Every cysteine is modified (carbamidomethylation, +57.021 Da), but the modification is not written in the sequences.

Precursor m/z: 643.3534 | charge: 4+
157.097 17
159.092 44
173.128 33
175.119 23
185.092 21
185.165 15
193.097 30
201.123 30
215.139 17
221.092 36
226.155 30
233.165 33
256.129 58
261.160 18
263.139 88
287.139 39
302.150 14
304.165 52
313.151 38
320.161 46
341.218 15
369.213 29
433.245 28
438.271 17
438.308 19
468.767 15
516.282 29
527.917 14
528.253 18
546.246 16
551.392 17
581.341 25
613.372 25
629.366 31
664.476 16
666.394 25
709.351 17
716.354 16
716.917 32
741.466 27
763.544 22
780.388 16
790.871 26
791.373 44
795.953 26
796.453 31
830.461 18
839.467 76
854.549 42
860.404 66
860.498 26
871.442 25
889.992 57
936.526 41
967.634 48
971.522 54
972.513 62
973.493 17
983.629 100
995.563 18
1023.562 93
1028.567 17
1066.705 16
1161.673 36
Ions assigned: 157.097 -> a2; 175.119 -> y1; 185.092 -> b2; 256.129 -> b3; 304.165 -> y2; 341.218 -> a4; 369.213 -> b4; 468.767 -> y8^2; 516.282 -> b5; 581.341 -> y10^2; 629.366 -> b6; 666.394 -> y12^2; 716.917 -> y13^2; 795.953 -> y15^2; 796.453 -> y15^2+i; 830.461 -> y16-H2O^2; 839.467 -> y7; 889.992 -> y17^2; 936.526 -> y8; 971.522 -> y18^2; 1161.673 -> y10
Top candidate: SPALFIYTSGTTGLPKPAILTHER
How sure: 99%
Modifications: none | Molecular formula: C118H188N30O34 | Calculated mass: 2569.3904 Da | Intensity explained: 34% | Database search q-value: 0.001 | Protein: Long-chain fatty acid transport protein 5 (SLC27A5, Q9Y2P5) | Residues: 288-311 | Residues the ladder does not order: S1-P2, T8-S9, G10-T11, G13-L14, P15-K16, A18-H22

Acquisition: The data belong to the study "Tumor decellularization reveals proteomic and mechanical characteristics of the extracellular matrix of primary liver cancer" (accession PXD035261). Species of origin: Homo sapiens. The digest was prepared with trypsin. Setup: Orbitrap Fusion Lumos, HCD.